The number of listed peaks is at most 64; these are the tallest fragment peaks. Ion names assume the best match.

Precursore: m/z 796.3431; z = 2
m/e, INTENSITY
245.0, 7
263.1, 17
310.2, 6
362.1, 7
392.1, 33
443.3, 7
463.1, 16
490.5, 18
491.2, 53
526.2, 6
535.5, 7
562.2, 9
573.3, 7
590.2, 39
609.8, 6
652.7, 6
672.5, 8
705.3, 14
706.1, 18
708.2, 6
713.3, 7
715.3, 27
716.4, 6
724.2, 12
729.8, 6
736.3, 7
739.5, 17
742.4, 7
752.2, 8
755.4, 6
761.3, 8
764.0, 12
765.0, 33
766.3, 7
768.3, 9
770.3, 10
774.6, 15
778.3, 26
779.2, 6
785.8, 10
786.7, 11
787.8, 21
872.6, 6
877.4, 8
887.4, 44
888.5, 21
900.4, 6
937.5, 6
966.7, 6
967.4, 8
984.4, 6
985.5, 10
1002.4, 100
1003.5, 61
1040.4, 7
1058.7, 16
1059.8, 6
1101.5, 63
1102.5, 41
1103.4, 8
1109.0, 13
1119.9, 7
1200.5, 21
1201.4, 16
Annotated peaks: [(310.2, "y2 +YK"), (715.3, "y5 +YQN"), (887.4, "y7 +GD"), (1002.4, "y8 +D"), (1101.5, "y9 +V"), (1200.5, "y10 +V"), (263.1, "b2 +M[Oxidation]D"), (392.1, "b3 +E"), (491.2, "b4 +V"), (590.2, "b5 +V"), (705.3, "b6 +D"), (877.4, "b8 +GD"), (1040.4, "b9 +Y"), (984.4, "y8-H2O"), (245.0, "b2-H2O"), (463.1, "a4"), (562.2, "a5"), (716.4, "y5 isotope"), (888.5, "y7 isotope"), (1003.5, "y8 isotope"), (1102.5, "y9 isotope"), (1201.4, "y10 isotope")]
Best hit: M[Oxidation]DEVVDGDYQNYK
How sure: 0.99
PTMs: oxidation on M1
Monoisotopic mass: 1590.6508 Da
Mass error: +13.1 ppm
Intensity explained: 59%
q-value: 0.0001

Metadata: Experimental condition: organism: Azotobacter chroococcum; strain: NCIMB 8003; material: cells. Protein cleavage by trypsin. Fragmentation: CID; instrument: Orbitrap Fusion. Fragment tolerance: 0.5 m/z.